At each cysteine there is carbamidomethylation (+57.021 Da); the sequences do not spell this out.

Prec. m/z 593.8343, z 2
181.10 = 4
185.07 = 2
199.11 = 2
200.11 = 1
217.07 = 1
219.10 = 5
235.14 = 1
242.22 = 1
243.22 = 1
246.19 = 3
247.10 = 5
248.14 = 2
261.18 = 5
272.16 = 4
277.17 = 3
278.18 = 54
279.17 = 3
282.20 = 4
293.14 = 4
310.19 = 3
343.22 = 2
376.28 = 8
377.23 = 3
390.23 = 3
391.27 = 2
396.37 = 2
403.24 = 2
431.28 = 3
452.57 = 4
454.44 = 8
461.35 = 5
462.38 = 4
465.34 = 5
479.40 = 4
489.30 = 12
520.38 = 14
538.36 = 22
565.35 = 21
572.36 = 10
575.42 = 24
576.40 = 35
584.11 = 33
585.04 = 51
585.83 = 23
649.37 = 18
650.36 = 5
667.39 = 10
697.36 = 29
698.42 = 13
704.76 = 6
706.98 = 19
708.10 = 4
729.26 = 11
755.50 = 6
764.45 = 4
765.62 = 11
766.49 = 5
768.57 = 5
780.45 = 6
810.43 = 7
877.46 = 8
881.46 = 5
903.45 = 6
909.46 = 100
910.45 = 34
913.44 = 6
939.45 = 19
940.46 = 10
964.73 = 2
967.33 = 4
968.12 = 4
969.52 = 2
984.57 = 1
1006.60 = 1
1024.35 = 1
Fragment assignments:
* 181.10 = y1 +R(+6)
* 278.18 = y2 +P
* 520.38 = y4 +LE
* 649.37 = y5 +E
* 764.45 = y6 +D
* 877.46 = y7 +I
* 310.19 = b2 +FR(+6)
* 538.36 = b4 +ID
* 667.39 = b5 +E
* 780.45 = b6 +L
* 909.46 = b7 +E
* 1006.60 = b8 +P
* 390.23 = y3-NH3
* 293.14 = b2-NH3
* 282.20 = a2
* 881.46 = a7
* 585.04 = prec-H2O^2
* 910.45 = b7+i
Ranked matches:
- FR(+6)IDELEPR(+6)	99%
Mods: a heavy SILAC label on R2 and a heavy SILAC label on R9
Monoisotopic mass: 1185.6545 Da
Mass error: -0.4 ppm
Matched intensity: 45%
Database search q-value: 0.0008
Source protein: Neutral alpha-glucosidase AB (GANAB, Q14697)
Location: 101-109
Protein's organism: Homo sapiens
Precursor neutral mass: 1185.654 Da

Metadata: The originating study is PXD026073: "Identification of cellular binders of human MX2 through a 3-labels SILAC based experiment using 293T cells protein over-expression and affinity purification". Species of origin: Homo sapiens. The study searches for cellular proteins that bind the interferon-induced antiviral protein MX2 in human 293T cells. Tagged MX2, MX1, the MX2 R11-13A mutant, GFP or GFP fused to the MX2 amino-terminal domain, or empty vector were over-expressed in cells labelled by 3-plex SILAC, affinity purified, pooled and compared by binding protein ratios. Sample conditions: strain: 293T; material: cell lysate; extract: streptavidin affinity purification. The protein sample was treated with trypsin for digestion. What were the spectra measured on? LTQ Orbitrap Velos. Fragment masses are of low resolution, good to about 0.5 m/z.